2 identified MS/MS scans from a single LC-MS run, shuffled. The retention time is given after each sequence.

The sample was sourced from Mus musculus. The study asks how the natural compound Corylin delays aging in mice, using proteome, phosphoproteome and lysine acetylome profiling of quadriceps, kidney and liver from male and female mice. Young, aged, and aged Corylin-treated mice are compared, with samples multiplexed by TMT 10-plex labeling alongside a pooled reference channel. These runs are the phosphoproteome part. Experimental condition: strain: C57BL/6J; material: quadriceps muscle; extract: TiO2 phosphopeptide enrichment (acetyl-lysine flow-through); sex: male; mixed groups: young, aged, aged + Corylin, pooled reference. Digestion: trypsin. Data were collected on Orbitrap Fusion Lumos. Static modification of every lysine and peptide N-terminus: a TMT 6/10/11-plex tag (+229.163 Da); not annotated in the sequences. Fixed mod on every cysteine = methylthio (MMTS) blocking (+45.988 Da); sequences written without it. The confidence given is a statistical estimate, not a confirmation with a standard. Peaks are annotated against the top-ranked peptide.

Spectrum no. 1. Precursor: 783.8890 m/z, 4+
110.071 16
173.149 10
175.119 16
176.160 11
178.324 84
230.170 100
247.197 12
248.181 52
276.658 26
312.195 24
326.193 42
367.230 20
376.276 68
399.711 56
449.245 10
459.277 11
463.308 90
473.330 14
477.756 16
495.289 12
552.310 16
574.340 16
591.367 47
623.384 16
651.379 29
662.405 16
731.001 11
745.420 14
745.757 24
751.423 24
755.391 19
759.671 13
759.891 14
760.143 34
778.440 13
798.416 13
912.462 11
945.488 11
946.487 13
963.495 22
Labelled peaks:
376.276 → y1 +K
463.308 → y2 +S
591.367 → y3 +Q
662.405 → y4 +A
963.495 → y7 +GDE
367.230 → b1 +H
495.289 → b2 +Q
552.310 → b3 +G
276.658 → b3++
651.379 → b4 +V
326.193 → b4++
798.416 → b5 +M(+15.99)
399.711 → b5++
449.245 → b6++ +V
477.756 → b7++ +G
574.340 → y3-NH3
945.488 → y7-H2O
623.384 → a4
110.071 → imm H
230.170 → cleaved tag
946.487 → y7-H2O isotope
Best candidate: HQGVM(+15.99)VGM(+15.99)GQKDCYVGDEAQSK
Assignment confidence: high
Close rivals: none
Elution time: 34.8 minutes

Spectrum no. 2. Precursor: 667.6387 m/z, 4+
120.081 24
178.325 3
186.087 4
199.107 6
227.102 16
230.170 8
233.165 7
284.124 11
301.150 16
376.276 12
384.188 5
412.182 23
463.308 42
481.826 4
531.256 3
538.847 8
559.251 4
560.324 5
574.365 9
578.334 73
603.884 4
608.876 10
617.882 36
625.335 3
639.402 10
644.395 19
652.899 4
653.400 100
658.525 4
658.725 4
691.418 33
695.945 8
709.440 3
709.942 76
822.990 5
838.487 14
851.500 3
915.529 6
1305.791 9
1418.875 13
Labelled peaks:
376.276 → y1 +K
463.308 → y2 +S
578.334 → y3 +D
691.418 → y4 +I
838.487 → y5 +F
625.335 → y9++
481.826 → b4++
538.847 → b5++ +N
574.365 → b6++ +A
617.882 → b7++ +S
1305.791 → b8 +A
653.400 → b8++
1418.875 → b9 +I
709.942 → b9++
822.990 → b11++ +PE
851.500 → b12++ +G
915.529 → b13++ +Q
560.324 → y3-H2O
608.876 → b7-H2O++
644.395 → b8-H2O++
186.087 → int(NA)
199.107 → int(PE-CO)
227.102 → int(PE)
284.124 → int(PEG)
412.182 → int(PEGQ)
559.251 → int(PEGQF)
120.081 → imm F
230.170 → cleaved tag
Best candidate: YKVLNASAIPEGQFIDSK
Assignment confidence: high
Close rivals: none
Elution time: 64.1 minutes